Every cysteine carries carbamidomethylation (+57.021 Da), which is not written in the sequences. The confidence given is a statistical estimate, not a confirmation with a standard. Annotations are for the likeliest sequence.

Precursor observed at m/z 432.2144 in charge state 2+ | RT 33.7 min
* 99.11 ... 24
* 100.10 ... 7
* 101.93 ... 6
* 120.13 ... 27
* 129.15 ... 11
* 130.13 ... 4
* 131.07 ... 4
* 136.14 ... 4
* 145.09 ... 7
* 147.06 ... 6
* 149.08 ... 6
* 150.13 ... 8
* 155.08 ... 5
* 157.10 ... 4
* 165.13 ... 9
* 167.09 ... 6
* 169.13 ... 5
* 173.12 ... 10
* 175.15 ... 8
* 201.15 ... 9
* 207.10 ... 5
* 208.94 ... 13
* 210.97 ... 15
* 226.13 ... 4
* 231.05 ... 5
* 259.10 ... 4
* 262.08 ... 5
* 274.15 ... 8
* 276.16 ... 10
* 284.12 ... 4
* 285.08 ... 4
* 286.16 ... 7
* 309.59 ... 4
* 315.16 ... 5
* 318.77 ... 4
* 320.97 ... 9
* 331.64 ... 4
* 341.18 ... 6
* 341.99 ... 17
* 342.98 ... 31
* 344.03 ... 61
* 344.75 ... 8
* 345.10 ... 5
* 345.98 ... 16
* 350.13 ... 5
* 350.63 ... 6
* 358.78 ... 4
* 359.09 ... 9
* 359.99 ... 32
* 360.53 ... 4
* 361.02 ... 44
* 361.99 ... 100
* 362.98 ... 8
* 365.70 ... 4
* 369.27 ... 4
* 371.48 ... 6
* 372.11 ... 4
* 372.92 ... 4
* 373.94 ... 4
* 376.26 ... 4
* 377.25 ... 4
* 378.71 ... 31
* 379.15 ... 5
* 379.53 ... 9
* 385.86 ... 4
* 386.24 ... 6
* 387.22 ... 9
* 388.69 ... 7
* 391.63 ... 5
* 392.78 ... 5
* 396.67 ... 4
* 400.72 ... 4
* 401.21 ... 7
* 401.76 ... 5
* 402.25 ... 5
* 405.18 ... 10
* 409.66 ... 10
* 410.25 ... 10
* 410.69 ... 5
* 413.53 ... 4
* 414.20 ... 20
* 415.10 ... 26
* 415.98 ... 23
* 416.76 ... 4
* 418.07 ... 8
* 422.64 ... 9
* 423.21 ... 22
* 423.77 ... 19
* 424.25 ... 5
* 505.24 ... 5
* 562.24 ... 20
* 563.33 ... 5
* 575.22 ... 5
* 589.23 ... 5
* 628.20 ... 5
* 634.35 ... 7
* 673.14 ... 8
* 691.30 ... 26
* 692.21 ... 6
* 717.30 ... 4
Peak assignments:
y3: 361.02
y7: 691.30
prec-H2O++: 423.21
y6: 562.24
b2: 173.12
b4: 359.09
y1: 175.15
y4: 418.07
y2 or a3: 274.15
a2: 145.09
b4-H2O: 341.18
y7 isotope: 692.21
y5: 505.24
y6 isotope: 563.33
b2-H2O: 155.08
b3-H2O: 284.12
ID: ATEGSGSVR
Conf.: high
Not ruled out: none close
Mods: none
Chemical formula: C33H58N12O15
Precursor mass error: -0.2 ppm
Intensity explained: 19%
Bond coverage: 6 of 8
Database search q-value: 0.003
From protein: E3 UFM1-protein ligase 1 (Ufl1, Q8CCJ3)
Protein's organism: Mus musculus
Neutral mass: 862.414 Da

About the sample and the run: organism=Mus musculus. Enzyme: trypsin. MS instrument: Orbitrap Fusion Lumos | fragmentation: HCD. Fragment masses are of low resolution, good to about 0.5 m/z.